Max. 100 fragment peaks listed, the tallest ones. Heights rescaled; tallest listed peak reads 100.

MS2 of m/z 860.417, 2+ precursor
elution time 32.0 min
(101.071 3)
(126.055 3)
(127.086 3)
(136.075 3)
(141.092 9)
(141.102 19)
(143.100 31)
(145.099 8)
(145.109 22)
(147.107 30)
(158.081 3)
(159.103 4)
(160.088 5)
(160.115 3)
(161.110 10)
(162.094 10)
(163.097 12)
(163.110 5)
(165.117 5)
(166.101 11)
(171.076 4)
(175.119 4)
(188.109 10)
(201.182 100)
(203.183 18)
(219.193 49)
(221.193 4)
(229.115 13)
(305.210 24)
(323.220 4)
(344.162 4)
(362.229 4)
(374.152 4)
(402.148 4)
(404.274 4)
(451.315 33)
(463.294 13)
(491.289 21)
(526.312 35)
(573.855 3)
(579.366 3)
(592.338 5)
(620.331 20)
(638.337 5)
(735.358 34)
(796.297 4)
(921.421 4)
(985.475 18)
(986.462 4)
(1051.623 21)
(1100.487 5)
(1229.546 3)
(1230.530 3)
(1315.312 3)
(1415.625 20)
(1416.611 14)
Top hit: [iTRAQ8plex]-WEN[Deamidated]GEC[Methylthio]AQK[iTRAQ8plex]
Confidence in the match: 0.99
Mods: an iTRAQ 8-plex tag on the N-terminus, deamidation on N3, methylthio (MMTS) blocking on C6 and an iTRAQ 8-plex tag on K9
Theoretical neutral mass: 1718.8218 Da
Intensity explained: 25%
Precursor neutral mass: 1718.819 Da
Order taken from the database: G4-E5, C6-Q8
Fragment matches:
451.32,y1
985.48,y6
1100.49,y7
1229.55,y8
491.29,b1
620.33,b2
735.36,b3
921.42,b5
463.29,a1
592.34,a2
101.07,imm. Q
305.21,whole tag

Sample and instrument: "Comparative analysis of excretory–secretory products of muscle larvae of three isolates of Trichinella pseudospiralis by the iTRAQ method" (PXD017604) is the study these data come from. Derived from Trichinella pseudospiralis. The sample: material: excretory-secretory products of muscle larvae; time: muscle larva stage; isolates mixed: USA, Australia, Russia (2 channels each). Proteolysis was carried out with trypsin. Instrument: Q Exactive.